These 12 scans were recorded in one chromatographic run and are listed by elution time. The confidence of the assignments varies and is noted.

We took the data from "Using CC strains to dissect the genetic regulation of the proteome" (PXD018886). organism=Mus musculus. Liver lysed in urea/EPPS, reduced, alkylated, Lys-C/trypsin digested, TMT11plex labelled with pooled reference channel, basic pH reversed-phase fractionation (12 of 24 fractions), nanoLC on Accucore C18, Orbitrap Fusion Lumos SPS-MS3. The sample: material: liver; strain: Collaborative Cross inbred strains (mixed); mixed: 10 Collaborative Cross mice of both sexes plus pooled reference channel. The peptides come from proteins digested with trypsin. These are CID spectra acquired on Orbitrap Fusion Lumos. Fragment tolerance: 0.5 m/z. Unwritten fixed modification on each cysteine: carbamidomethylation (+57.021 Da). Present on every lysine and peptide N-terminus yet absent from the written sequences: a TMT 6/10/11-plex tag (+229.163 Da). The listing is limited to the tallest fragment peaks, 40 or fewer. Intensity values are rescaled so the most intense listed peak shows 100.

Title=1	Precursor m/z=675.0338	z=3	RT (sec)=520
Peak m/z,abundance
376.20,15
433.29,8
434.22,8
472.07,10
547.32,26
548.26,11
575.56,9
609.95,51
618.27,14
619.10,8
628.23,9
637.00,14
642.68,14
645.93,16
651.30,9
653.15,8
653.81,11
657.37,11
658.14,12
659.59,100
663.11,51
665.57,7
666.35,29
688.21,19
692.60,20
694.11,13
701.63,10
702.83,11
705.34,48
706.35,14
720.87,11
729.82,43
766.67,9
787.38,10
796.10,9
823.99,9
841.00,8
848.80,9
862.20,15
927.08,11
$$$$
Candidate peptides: no peptide assigned

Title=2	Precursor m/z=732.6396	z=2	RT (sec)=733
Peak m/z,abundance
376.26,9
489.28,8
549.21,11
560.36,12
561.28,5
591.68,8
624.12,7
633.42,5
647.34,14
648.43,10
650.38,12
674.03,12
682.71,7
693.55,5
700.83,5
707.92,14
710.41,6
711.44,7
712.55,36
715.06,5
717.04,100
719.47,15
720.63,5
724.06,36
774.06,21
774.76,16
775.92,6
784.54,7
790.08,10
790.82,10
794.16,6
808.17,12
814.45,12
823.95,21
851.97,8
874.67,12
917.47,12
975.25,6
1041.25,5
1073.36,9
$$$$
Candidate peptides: not identified

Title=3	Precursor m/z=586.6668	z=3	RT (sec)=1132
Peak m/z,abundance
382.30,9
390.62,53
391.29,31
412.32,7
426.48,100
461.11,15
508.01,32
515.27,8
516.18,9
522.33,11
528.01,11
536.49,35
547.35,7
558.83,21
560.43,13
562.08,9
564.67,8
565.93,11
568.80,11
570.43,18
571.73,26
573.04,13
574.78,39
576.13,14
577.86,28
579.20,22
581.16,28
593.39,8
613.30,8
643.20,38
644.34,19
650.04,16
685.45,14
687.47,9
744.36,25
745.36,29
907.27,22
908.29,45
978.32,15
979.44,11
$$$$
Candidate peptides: {"TAIQHAYGLLASQR": "high"}
Mods: only the fixed ones
Calculated mass: 1756.9787 Da
Protein: Two pore calcium channel protein 1 (Tpcn1, Q9EQJ0)
Order not fixed by the main ion series: T1-I3, A11-R14
Interpreted peaks: 426.48 b6^2, 390.62 b5^2, 643.20 b4, 536.49 b8^2, 508.01 b7^2, 744.36 y7, 907.27 y8, 644.34 b4 isotope, 461.11 y4, 978.32 y9, 979.44 y9 isotope, 687.47 y6, 515.27 b3, 613.30 y11-H2O^2

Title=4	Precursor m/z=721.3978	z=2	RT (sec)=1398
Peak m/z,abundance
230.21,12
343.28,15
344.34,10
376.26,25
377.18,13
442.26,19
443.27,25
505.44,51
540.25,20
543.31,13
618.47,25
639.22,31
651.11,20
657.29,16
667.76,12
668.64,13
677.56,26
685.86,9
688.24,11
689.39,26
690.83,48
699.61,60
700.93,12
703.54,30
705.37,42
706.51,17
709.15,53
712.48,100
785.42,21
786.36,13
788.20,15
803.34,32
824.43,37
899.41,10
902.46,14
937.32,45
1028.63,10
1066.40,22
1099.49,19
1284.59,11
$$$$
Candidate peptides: unknown

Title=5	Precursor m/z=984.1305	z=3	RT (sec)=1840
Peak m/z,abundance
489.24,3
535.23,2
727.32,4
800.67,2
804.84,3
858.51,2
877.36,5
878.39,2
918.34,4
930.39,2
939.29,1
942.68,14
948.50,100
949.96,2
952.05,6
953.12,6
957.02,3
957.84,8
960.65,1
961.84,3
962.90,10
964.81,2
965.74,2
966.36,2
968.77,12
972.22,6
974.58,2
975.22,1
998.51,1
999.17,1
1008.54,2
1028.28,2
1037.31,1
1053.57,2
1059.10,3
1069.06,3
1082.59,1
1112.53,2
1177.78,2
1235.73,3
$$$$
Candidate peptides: {"DGTSHPNM(ox)CLQNDNLMGSEDLK": "high"}
Mods: oxidation on M8
Calculated mass: 2949.3672 Da
Protein: Pyrethroid hydrolase Ces2e (Ces2e, Q8BK48)
Order not fixed by the main ion series: D1-H5, P6-D13, N14-L15, G17-D20, L21-K22
Interpreted peaks: 962.90 b15-H2O^2, 972.22 b15^2, 877.36 y6, 727.32 b5, 489.24 y2, 1235.73 y9, 1008.54 y7, 1112.53 y17^2, 858.51 b13^2, 878.39 y6 isotope

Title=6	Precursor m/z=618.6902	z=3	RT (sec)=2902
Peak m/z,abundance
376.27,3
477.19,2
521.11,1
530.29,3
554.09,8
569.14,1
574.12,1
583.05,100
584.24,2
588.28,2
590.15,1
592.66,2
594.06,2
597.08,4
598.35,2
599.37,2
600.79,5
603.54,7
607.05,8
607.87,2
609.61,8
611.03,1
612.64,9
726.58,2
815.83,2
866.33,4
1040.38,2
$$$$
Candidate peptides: unidentified

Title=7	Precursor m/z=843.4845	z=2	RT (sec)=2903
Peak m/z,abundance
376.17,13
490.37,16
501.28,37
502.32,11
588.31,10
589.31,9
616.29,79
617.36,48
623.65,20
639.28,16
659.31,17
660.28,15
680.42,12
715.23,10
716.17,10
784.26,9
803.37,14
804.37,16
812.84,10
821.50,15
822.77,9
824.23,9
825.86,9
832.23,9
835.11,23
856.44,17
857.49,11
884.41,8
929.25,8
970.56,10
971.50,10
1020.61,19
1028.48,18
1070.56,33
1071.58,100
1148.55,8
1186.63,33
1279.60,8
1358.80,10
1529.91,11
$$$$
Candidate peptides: {"VGDDPAVWQLK": "moderate"}
Interpreted peaks: 616.29 b4, 617.36 y3, 501.28 b3, 1070.56 y7, 803.37 y4, 376.17 y1, 502.32 b3 isotope, 588.31 a4, 784.26 b6

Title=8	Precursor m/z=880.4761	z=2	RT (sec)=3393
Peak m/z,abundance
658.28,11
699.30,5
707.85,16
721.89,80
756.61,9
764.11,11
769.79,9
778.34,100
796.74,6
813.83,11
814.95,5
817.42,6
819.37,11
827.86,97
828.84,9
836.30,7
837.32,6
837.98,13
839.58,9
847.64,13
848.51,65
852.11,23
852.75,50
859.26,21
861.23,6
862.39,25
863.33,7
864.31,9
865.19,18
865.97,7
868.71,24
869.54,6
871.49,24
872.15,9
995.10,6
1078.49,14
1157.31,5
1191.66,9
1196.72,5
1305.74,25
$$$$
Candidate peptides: none found

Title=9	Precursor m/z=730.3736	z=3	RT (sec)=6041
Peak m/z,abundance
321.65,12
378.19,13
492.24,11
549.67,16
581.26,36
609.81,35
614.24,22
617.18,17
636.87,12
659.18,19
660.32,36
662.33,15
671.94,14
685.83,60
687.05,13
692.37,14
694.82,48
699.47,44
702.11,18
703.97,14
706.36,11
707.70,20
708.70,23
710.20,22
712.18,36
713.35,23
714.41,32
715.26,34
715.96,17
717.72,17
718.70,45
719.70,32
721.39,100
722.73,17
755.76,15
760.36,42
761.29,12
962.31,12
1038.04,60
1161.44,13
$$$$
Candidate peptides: {"FHQLLDDESDPFDILR": "low"}
Interpreted peaks: 760.36 y6, 715.26 b10^2, 614.24 b8^2 or a3, 717.72 y12^2, 549.67 b7^2, 378.19 b4^2, 962.31 y8, 321.65 b3^2, 761.29 y6 isotope, 492.24 b6^2, 706.36 b10-H2O^2

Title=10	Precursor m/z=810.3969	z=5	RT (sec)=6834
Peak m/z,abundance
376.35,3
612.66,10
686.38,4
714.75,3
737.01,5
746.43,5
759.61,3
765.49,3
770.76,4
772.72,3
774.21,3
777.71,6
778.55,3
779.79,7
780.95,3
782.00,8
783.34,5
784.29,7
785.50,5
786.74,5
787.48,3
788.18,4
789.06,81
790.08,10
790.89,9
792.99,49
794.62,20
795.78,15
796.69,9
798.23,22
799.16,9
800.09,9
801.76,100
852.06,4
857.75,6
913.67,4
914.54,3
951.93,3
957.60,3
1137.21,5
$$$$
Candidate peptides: unidentified

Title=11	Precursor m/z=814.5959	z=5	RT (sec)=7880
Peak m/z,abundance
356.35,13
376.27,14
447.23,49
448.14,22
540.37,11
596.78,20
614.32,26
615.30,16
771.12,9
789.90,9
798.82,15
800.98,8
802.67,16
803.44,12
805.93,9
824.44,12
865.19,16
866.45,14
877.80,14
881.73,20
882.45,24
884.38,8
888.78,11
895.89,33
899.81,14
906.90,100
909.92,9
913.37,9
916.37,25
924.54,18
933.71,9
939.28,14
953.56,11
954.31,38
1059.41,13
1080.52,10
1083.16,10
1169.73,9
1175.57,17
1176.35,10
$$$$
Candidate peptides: no peptide assigned

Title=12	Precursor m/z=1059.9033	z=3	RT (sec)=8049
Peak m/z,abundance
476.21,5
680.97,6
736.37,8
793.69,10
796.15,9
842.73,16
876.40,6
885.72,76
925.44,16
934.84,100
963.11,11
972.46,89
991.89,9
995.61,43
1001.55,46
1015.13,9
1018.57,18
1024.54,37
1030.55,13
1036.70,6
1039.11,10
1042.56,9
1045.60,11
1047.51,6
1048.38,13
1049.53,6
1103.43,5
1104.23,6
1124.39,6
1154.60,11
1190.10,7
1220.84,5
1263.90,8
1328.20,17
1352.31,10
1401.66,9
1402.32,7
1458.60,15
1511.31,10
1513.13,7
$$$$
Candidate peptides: {"MDLTAKELTEEKETAFEFLSSA": "low"}
Interpreted peaks: 934.84 b18^3, 972.46 y9, 885.72 b17^3, 1001.55 b20^3, 1328.20 b17^2, 842.73 b16^3, 1458.60 y11, 1154.60 b14^2, 1039.11 b12^2, 793.69 b15^3, 796.15 b10^2, 1401.66 b18^2, 736.37 b13^3, 1190.10 b15^2, 680.97 b8^2, 1103.43 b13^2, 476.21 b2